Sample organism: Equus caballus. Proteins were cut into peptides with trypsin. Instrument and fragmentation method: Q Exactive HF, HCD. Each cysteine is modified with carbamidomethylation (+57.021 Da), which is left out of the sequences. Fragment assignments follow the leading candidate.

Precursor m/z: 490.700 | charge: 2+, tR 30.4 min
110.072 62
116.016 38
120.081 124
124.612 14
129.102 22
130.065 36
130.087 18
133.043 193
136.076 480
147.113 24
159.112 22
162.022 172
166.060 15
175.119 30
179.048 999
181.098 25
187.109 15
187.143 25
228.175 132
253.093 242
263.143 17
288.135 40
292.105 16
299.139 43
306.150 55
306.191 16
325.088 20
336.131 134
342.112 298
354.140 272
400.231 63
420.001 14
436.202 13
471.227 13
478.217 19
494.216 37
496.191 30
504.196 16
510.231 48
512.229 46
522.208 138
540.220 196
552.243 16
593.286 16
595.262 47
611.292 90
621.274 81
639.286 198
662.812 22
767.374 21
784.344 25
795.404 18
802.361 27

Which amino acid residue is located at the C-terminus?
Residue: cysteine (C).

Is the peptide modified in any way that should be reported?
Negative.

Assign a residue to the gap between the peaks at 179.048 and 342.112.
With a residue mass of 163.063, tyrosine (Y) matches the gap of 163.064.

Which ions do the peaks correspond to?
[(179.05, "y1 +C"), (342.11, "y2 +Y"), (253.09, "b2 +DH"), (354.14, "b3 +T"), (540.22, "b4 +W"), (639.29, "b5 +V"), (336.13, "b3-H2O"), (522.21, "b4-H2O"), (621.27, "b5-H2O"), (784.34, "b6-H2O"), (512.23, "a4"), (611.29, "a5"), (288.14, "int. TW"), (110.07, "imm H"), (133.04, "imm C(cam)"), (136.08, "imm Y")]

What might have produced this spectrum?
1) DHTWVYC	high

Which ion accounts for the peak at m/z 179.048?
m/z 179.048 = y1; the last residue (C), charge 1+.

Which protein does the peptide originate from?
Epididymal sperm-binding protein 1 (ELSPBP1, A0A9L0SM97), residues 217 to 223.